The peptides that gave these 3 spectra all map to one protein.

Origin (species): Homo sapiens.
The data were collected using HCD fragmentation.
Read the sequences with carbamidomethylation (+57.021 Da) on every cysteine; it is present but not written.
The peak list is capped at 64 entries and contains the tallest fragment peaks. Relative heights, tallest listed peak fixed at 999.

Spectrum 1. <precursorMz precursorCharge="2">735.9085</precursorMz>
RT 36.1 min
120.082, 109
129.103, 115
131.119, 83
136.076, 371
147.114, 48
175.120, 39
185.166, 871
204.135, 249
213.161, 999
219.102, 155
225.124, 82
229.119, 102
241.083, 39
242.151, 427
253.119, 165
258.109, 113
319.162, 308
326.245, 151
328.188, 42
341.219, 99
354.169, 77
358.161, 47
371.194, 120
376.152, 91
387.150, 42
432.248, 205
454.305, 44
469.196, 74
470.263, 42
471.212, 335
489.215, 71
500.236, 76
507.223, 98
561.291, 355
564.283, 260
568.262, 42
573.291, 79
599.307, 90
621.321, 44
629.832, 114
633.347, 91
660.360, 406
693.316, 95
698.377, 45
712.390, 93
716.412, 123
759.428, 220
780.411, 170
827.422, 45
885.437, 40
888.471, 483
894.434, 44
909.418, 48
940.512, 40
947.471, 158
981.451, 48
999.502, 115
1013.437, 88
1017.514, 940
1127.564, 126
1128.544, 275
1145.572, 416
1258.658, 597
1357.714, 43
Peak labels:
| m/z | ion |
|---|---|
| 147.114 | y1 +K |
| 204.135 | y2 +G |
| 319.162 | y3 +D |
| 432.248 | y4 +I |
| 561.291 | y5 +E |
| 660.360 | y6 +V |
| 759.428 | y7 +V |
| 888.471 | y8 +E |
| 1017.514 | y9 +E |
| 1145.572 | y10 +Q |
| 573.291 | y10(2+) |
| 1258.658 | y11 +I |
| 629.832 | y11(2+) |
| 213.161 | b2 +IV |
| 326.245 | b3 +I |
| 454.305 | b4 +Q |
| 712.390 | b6 +EE |
| 129.103 | y1-H2O |
| 999.502 | y9-H2O |
| 1127.564 | y10-H2O |
| 1128.544 | y10-NH3 |
| 564.283 | y10-H2O(2+) |
| 621.321 | y11-NH3(2+) |
| 185.166 | a2 |
| 229.119 | int(EV) |
| 242.151 | int(IQ) |
| 258.109 | int(QE) |
| 328.188 | int(EVV) |
| 341.219 | int(VIQ) |
| 358.161 | int(EEV) |
| 371.194 | int(IQE) |
| 470.263 | int(VIQE) |
| 500.236 | int(IQEE) |
Likeliest peptide: IVIQEEVVEIDGK [firm, 99%]

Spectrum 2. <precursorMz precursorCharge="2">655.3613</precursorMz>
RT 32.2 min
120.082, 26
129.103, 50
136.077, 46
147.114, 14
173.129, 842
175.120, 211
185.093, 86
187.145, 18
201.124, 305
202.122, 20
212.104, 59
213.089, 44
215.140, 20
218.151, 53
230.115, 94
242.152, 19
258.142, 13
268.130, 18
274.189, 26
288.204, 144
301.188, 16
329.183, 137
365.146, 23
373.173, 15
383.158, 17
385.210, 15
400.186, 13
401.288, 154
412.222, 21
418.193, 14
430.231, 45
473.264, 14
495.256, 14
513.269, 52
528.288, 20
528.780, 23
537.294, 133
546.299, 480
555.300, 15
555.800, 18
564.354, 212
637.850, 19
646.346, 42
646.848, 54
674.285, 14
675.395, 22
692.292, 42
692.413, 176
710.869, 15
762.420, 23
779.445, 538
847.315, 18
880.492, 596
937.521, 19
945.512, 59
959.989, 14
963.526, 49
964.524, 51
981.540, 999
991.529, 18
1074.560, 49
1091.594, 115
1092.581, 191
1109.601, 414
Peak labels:
| m/z | ion |
|---|---|
| 175.120 | y1 +R |
| 288.204 | y2 +I |
| 401.288 | y3 +L |
| 564.354 | y4 +Y |
| 692.413 | y5 +Q |
| 779.445 | y6 +S |
| 880.492 | y7 +T |
| 981.540 | y8 +T |
| 1109.601 | y9 +Q |
| 555.300 | y9(2+) |
| 201.124 | b2 +SL |
| 329.183 | b3 +Q |
| 430.231 | b4 +T |
| 762.420 | y6-NH3 |
| 963.526 | y8-H2O |
| 1091.594 | y9-H2O |
| 1092.581 | y9-NH3 |
| 546.299 | y9-H2O(2+) |
| 412.222 | b4-H2O |
| 513.269 | b5-H2O |
| 173.129 | a2 |
| 301.188 | a3 |
| 646.848 | precursor-NH3(2+) |
| 202.122 | int(QT-CO) |
| 212.104 | int(QT-H2O) |
| 230.115 | int(QT) |
| 242.152 | int(LQ) |
| 418.193 | int(QTTS) |
| 136.077 | imm. Y |
| 555.800 | y9(2+) 13C |
| 964.524 | y8-H2O 13C |
Likeliest peptide: SLQTTSQYLIR [firm, 99%]

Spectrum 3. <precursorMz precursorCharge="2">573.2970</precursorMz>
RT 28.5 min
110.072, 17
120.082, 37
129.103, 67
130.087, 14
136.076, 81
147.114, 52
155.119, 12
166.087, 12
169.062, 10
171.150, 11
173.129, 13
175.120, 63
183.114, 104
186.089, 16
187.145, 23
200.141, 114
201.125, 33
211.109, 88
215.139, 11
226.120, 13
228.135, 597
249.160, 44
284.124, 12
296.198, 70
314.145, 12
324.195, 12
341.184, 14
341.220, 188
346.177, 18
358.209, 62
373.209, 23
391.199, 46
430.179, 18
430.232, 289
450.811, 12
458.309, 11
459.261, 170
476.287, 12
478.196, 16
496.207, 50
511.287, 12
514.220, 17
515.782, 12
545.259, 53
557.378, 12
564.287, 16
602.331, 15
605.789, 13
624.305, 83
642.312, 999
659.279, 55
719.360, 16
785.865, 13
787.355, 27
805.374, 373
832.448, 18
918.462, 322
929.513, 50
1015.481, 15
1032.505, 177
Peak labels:
| m/z | ion |
|---|---|
| 147.114 | y1 +K |
| 373.209 | y3 +PE |
| 430.232 | y4 +G |
| 545.259 | y5 +D |
| 642.312 | y6 +P |
| 805.374 | y7 +Y |
| 918.462 | y8 +L |
| 1032.505 | y9 +N |
| 228.135 | b2 +IN |
| 341.220 | b3 +L |
| 129.103 | y1-H2O |
| 130.087 | y1-NH3 |
| 624.305 | y6-H2O |
| 1015.481 | y9-NH3 |
| 211.109 | b2-NH3 |
| 324.195 | b3-NH3 |
| 200.141 | a2 |
| 284.124 | int(GPE) |
| 391.199 | int(NLY) |
| 496.207 | int(PDGPE) |
| 136.076 | imm. Y |
Likeliest peptide: INLYPDGPEK [firm, 99%]

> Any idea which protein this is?
Glycoprotein integral membrane protein 1 (GINM1, Q9NU53).

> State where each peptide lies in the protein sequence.
IVIQEEVVEIDGK (130-142), SLQTTSQYLIR (200-210), INLYPDGPEK (310-319).

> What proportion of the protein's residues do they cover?
That is 34 of 330 residues, so 10%.